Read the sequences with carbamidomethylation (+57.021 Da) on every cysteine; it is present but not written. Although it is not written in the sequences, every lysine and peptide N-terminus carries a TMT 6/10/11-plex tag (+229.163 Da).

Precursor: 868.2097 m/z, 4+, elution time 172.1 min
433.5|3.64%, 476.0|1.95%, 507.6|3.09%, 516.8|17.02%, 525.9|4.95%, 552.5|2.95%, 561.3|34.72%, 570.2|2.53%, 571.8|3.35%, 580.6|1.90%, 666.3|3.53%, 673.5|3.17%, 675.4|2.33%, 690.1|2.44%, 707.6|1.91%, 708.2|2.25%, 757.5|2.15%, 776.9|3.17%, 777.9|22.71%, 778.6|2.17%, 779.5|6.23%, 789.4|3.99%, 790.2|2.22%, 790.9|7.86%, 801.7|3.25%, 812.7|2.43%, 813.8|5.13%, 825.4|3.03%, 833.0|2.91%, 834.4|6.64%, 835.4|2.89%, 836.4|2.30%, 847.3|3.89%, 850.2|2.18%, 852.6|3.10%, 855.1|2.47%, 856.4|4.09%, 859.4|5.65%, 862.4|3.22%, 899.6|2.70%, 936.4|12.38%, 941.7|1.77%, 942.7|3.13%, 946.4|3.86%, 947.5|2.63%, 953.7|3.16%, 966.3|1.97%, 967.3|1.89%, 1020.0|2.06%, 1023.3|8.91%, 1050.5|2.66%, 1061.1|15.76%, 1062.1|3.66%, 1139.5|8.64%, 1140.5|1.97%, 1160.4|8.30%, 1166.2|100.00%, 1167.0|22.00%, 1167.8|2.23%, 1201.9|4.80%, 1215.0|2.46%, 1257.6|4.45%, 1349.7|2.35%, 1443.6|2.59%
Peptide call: SYWLSTTAPLPMM[Oxidation]PVAEDEIKPYISR [75%]; or SYWLSTTAPLPM[Oxidation]MPVAEDEIKPYISR [10%]
From protein: Collagen alpha-2(IV) chain (COL4A2, P08572)
Position in protein: 1564-1589
Species: Homo sapiens
Matched peaks for the first candidate:
- b8-18^2+, 561.3
- b3, 666.3
- y18^3+, 777.9
- b4, 779.5
- b7-18, 1050.5
- y16^2+ or b17^2+, 1061.1
- b8, 1139.5
- b8 iso1, 1140.5
- y18^2+, 1166.2
- y19^2+, 1201.9

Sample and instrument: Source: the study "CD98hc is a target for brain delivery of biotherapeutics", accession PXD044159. The sample under study is from Homo sapiens. Proteolytic enzyme: trypsin. Precursors were fragmented using CID; instrument: Orbitrap Fusion. Fragment tolerance: 0.5 m/z.